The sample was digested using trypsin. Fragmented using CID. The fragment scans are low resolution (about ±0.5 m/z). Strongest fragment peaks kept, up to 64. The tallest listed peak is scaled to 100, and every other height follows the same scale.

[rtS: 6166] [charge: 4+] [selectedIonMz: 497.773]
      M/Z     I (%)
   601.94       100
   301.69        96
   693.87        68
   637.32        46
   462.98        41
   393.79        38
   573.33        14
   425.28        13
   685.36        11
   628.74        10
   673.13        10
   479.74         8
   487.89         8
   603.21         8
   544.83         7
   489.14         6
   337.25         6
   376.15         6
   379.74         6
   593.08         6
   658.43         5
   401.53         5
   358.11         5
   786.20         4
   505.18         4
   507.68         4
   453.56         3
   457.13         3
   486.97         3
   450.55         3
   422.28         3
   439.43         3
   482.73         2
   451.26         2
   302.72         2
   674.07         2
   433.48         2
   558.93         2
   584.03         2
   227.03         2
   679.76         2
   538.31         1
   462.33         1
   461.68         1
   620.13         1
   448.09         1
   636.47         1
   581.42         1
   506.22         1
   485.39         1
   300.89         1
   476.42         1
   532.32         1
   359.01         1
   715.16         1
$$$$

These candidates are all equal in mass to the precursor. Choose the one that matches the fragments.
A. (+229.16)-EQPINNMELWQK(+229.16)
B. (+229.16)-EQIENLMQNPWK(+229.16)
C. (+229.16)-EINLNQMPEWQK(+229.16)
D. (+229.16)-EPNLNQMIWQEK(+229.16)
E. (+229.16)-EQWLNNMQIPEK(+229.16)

E, namely (+229.16)-EQWLNNMQIPEK(+229.16).

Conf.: firm
Fragment ions: y3²⁺ 301.69 | y1 376.15 | b4²⁺ 393.79 | y6²⁺ 487.89 | y2 505.18 | y2+i 506.22 | b6²⁺ 507.68 | y7²⁺ 544.83 | b7²⁺ 573.33 | y8²⁺ 601.94 | b8-H2O²⁺ or b8-NH3²⁺ 628.74 | b8²⁺ 637.32 | y9²⁺ 658.43 | b3 673.13 | b3+i 674.07 | b9²⁺ 693.87 | b4 786.20